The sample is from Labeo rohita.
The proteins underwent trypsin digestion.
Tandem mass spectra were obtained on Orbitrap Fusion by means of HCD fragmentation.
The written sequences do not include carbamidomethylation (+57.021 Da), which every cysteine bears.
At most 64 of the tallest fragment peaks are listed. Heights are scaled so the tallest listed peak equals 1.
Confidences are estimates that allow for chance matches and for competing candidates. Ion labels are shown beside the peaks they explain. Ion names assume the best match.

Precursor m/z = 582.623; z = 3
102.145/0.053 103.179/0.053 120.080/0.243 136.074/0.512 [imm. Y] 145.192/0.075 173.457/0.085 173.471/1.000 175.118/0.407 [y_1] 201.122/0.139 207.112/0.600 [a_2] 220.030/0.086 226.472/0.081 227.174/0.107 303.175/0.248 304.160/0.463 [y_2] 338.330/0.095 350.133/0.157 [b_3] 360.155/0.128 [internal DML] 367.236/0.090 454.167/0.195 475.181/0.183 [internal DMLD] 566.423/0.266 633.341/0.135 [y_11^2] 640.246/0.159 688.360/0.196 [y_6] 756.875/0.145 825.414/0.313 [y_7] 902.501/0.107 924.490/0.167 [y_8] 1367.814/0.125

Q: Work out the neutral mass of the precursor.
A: 1744.847 Da, obtained as 3 × (m/z − 1.00728).

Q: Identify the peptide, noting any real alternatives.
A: AYDMLDIVHGIVDER
Reliability: confident, 99%